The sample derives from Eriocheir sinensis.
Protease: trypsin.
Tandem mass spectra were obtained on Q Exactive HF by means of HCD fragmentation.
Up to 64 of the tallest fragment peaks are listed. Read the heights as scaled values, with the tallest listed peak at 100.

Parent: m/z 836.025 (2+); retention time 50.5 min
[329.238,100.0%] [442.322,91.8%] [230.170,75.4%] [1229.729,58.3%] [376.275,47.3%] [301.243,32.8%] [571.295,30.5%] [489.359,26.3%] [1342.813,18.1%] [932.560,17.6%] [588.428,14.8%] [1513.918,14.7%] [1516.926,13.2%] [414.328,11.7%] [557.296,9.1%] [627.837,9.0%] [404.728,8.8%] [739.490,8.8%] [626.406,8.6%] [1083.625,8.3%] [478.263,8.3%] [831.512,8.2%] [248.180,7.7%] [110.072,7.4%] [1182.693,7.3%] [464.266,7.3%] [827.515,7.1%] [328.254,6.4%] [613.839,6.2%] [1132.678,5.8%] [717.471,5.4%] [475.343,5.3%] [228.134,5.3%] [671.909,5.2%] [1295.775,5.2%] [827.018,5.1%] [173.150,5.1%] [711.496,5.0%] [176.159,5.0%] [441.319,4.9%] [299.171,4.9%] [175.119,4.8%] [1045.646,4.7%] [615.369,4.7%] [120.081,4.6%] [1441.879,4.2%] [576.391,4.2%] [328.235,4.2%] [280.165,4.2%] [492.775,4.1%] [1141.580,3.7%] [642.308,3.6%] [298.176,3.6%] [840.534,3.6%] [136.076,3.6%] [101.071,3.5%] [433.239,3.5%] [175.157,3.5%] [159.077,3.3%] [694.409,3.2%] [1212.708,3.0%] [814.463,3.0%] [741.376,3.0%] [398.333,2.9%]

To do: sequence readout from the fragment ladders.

Precursor (2+) at m/z 836.025: neutral mass 1670.035 Da.

In the y series, reading runs from the C-terminus and begins at water plus a proton (19.018):
y1 376.275: +357.257 = K(+229.16)
y2 489.359: +113.084 = L/I
y3 588.428: +99.069 = V
y4 717.471: +129.043 = E
y5 831.512: +114.041 = N
y6 932.560: +101.048 = T
y7 1045.646: +113.086 = L/I
y8 1132.678: +87.032 = S
y9 1229.729: +97.051 = P
y10 1342.813: +113.084 = L/I
Gap between the last y ion and the whole peptide (MH+): 328.23 = V with the terminal +229.16

b fragments, read from the N-terminus, starting with one proton (1.007):
b1 329.238: +328.231 = V with the terminal +229.16
b2 442.322: +113.084 = L/I
b4 626.406: +184.084 = a gap consistent with P + S
b5 739.490: +113.084 = L/I
b6 840.534: +101.044 = T
b8 1083.625: +243.091 = a gap consistent with D + Q, or E + N, or G + W
b9 1182.693: +99.068 = V
b10 1295.775: +113.082 = L/I
From the end of the b ladder to the whole peptide (MH+, less water): 357.26 = K(+229.16)

The matching peptide is [+229.1629]-VLPSITNEVLK[+229.1629]; 1670.038 Da is its calculated mass. Note that the steps do not separate L from I.

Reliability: 99%
Fragment assignments: 376.275 [y1 +K[+229.1629]]; 489.359 [y2 +L]; 588.428 [y3 +V]; 717.471 [y4 +E]; 831.512 [y5 +N]; 932.560 [y6 +T]; 1045.646 [y7 +I]; 1132.678 [y8 +S]; 1229.729 [y9 +P]; 615.369 [y9²⁺]; 1342.813 [y10 +L]; 671.909 [y10²⁺]; 329.238 [b1 +[+229.1629]-V]; 442.322 [b2 +L]; 626.406 [b4 +PS]; 739.490 [b5 +I]; 840.534 [b6 +T]; 1083.625 [b8 +NE]; 1182.693 [b9 +V]; 1295.775 [b10 +L]; 1212.708 [y9-NH3]; 301.243 [a1]; 414.328 [a2]; 711.496 [a5]; 827.018 [precursor-H2O²⁺]; 827.515 [precursor-NH3²⁺]; 280.165 [int. LPS-H2O]; 298.176 [int. LPS]; 642.308 [int. PSITNE]; 230.170 [tag ion]